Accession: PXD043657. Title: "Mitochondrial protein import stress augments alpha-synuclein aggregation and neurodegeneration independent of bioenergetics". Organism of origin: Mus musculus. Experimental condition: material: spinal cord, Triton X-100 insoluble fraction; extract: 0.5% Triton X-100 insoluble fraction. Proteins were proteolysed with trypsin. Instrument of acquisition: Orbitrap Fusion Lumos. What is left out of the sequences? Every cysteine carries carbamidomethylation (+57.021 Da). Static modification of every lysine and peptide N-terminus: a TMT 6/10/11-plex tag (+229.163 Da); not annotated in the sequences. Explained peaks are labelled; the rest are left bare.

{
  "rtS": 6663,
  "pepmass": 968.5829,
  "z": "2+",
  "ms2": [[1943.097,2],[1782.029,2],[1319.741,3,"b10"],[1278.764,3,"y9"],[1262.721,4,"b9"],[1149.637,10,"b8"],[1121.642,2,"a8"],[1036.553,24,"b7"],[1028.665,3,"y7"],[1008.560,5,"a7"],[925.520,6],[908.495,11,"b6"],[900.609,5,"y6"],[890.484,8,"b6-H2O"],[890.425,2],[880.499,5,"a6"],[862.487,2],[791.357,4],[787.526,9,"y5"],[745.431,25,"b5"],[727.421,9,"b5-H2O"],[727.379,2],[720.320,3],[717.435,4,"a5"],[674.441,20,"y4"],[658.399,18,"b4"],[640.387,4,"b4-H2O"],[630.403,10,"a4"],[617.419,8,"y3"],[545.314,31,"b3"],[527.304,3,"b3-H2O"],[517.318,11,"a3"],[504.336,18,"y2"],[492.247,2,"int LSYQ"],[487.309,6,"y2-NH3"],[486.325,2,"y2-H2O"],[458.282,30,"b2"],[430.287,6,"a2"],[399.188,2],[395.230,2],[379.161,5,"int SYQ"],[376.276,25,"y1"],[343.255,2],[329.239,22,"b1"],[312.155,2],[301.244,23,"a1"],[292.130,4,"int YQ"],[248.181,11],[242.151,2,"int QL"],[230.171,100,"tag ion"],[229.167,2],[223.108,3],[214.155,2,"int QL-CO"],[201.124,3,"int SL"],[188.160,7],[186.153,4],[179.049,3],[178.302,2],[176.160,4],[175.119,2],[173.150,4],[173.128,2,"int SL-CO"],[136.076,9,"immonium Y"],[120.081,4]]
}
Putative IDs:
1. VESLSYQLLGLQK	99%
Elemental formula: C83[13C]8H152N18[15N]2O25
Backbone bonds with an ion: 12 of 12
Neutral mass: 1935.151 Da
Order not shown by the fragments: none